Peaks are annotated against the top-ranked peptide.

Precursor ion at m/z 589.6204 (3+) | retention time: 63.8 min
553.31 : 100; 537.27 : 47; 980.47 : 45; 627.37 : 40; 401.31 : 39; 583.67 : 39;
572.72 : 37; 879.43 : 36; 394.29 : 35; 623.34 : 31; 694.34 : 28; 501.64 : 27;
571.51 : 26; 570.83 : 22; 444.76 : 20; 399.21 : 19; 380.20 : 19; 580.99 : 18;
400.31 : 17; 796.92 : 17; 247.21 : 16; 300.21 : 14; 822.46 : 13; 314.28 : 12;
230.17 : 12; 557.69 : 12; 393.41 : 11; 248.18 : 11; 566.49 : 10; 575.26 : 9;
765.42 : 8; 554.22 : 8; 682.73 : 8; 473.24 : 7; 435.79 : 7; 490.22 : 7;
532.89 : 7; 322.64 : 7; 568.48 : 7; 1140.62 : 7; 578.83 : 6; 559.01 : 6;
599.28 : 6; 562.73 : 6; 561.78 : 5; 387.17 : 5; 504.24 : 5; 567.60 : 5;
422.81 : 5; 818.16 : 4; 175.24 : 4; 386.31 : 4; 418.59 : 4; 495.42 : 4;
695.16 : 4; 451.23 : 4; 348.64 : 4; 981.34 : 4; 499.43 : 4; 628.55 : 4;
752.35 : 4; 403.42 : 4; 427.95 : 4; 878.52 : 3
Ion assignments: 175.24 y1+, 566.49 y4+, 623.34 y5+, 694.34 y6+, 765.42 y7+, 822.46 y8+, 879.43 y9+, 980.47 y10+, 1140.62 y11+, 570.83 y11++, 490.22 b2+, 627.37 b3+, 314.28 b3++, 394.29 b4++, 444.76 b5++, 501.64 b7++, 537.27 b8++, 572.72 b9++, 682.73 b11++, 796.92 b13++, 386.31 y3-NH3+, 561.78 y11-H2O++, 599.28 a3+, 583.67 prec-H2O+++, 567.60 y4+ M+1, 628.55 b3+ M+1, 695.16 y6+ M+1, 981.34 y10+ M+1
Sequence: [TMT6plex]-YPHC[Carbamidomethyl]TGGAAGYIDR - 99%
Mods: a TMT 6/10/11-plex tag on the N-terminus and carbamidomethylation on C4
Chemical formula: C74[13C]4H116N21[15N]O23S
Calculated monoisotopic mass: 1765.8409 Da
Explained intensity: 55%
Backbone bonds with an ion: 11 of 13
Protein's organism: Mus musculus
Observed mass: 1765.839 Da
Stretches of unproven order: Y1-P2, I12-D13

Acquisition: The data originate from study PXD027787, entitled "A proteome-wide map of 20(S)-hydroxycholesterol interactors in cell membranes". Species: Mus musculus. Recorded for this sample: strain: NIH3T3; material: cell lysate; extract: biotinylated 20(S)-hydroxycholesterol probe pulldown; method: TMT6plex labelling, real-time search. Digest: trypsin. MS/MS fragmentation: CID. Fragment masses are of low resolution, good to about 0.5 m/z.